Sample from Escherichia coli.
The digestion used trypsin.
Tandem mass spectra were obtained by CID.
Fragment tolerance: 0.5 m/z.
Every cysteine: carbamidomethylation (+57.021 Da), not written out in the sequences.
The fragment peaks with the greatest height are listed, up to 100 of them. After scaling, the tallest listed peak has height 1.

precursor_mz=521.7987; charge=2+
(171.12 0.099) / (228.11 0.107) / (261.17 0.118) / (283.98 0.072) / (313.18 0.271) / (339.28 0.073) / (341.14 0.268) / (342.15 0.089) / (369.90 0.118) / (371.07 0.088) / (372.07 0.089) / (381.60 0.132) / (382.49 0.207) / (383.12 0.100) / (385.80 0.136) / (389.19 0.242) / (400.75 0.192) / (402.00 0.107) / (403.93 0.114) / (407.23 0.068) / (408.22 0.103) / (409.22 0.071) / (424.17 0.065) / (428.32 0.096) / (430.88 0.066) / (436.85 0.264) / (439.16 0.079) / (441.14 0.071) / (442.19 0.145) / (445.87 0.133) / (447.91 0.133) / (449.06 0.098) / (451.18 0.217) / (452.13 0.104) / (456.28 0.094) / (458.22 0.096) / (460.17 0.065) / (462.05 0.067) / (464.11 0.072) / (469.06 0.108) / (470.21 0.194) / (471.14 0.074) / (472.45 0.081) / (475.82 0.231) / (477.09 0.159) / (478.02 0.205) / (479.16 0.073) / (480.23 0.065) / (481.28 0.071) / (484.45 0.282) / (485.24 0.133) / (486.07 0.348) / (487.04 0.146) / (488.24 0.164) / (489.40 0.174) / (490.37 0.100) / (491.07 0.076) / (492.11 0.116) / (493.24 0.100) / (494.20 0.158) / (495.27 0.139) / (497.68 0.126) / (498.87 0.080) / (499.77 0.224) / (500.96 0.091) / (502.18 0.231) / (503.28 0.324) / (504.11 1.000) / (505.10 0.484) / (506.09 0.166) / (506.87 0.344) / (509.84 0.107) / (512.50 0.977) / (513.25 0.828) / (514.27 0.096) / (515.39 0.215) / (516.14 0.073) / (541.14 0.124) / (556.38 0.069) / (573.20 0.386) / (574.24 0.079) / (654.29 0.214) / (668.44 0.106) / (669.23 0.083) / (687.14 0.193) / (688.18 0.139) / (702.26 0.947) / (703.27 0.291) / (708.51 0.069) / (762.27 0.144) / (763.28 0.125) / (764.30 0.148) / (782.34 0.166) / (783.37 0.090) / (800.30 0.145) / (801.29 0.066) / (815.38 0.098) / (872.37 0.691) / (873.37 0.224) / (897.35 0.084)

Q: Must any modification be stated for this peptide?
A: No modifications to list.

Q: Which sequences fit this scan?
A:
- GIGIEALQNK (99%)

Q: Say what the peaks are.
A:
228.11,b3
261.17,y2
341.14,b4
372.07,y3-NH3
389.19,y3
470.21,b5
471.14,b5 iso1
502.18,y4
512.50,precursor-H2O^2
541.14,b6
573.20,y5
574.24,y5 iso1
654.29,b7
702.26,y6
703.27,y6 iso1
764.30,b8-H2O
782.34,b8
783.37,b8 iso1
815.38,y7
872.37,y8
873.37,y8 iso1

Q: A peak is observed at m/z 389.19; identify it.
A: It is y3 at m/z 389.19: the last 3 residues (QNK), charge 1+.

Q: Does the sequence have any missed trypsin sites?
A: No missed sites.

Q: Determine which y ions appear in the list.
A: y2, y3, y4, y5, y6, y7 and y8.